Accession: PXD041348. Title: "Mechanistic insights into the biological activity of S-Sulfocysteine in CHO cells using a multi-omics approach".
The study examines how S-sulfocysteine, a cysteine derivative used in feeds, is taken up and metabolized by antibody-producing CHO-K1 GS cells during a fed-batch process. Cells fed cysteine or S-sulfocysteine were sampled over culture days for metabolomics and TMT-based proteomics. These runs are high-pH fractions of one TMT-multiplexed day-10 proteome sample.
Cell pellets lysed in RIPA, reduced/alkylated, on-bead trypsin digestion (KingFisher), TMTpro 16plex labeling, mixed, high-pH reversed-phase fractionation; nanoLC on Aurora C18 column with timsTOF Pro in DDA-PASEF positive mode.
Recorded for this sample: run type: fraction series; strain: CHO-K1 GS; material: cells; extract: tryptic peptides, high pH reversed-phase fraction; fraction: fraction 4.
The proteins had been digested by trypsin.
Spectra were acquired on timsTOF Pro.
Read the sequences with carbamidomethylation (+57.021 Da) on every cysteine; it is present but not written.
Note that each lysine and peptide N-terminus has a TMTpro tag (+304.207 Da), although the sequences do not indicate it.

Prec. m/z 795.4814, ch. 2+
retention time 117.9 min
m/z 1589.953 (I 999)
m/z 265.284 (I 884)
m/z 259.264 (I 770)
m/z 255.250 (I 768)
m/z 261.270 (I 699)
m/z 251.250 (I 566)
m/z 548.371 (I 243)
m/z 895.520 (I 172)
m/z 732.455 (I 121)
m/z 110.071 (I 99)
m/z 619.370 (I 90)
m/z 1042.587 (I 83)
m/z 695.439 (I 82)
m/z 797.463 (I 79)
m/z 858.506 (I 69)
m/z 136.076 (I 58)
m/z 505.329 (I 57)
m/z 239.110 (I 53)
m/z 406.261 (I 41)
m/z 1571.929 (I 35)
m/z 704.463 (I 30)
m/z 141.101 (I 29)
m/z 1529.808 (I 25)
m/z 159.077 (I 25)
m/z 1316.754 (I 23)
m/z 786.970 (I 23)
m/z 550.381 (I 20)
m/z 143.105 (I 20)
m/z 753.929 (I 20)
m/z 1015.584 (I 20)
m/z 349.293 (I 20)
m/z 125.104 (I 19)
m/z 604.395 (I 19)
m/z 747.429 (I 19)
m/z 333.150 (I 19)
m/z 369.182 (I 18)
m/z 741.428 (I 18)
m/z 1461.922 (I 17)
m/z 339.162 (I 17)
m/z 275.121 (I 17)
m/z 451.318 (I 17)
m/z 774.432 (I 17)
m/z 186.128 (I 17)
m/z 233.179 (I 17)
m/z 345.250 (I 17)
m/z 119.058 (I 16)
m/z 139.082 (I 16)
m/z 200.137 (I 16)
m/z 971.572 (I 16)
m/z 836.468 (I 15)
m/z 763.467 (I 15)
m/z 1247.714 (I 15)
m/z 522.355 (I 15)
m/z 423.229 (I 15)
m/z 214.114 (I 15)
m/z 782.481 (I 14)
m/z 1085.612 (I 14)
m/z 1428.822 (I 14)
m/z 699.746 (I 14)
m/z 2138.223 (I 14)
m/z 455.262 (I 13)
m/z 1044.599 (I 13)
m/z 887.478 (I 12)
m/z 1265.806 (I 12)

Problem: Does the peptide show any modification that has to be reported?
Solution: Nope.

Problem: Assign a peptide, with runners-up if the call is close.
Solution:
1) TVNIYFPK [almost certain]

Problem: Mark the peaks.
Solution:
1589.953	precursor
548.371	y2
895.520	b5
732.455	b4
619.370	b3
1042.587	b6
695.439	y3
858.506	y4
136.076	imm Y
505.329	b2
406.261	b1
704.463	a4
786.970	precursor-17^2
451.318	y1

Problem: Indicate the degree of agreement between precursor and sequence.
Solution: Theoretical m/z 795.4810; mass error +0.5 ppm.

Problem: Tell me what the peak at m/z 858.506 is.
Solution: Ion y4 is the peak at m/z 858.506: the last 4 residues (YFPK), charge 1+.

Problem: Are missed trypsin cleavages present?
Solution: Count: 0.